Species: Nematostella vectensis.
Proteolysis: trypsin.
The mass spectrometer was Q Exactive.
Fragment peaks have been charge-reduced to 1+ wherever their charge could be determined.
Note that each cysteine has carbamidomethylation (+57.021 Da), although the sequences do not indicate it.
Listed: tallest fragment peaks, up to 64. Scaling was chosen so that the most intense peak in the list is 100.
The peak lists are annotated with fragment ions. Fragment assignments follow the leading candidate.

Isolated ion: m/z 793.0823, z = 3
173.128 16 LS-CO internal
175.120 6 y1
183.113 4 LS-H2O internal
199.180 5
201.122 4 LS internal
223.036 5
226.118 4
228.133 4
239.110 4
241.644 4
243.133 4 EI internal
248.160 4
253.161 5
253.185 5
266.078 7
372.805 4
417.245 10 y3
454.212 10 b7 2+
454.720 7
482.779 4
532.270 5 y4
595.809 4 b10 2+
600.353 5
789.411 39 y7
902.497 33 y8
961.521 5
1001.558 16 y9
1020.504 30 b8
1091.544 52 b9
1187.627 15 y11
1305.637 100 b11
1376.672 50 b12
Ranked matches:
1. (carb)-CHRPLAEIAVDAVLSVADLER (likely, 70%)
2. something else (unlikely, 30%)
Precursor neutral mass: 2376.225 Da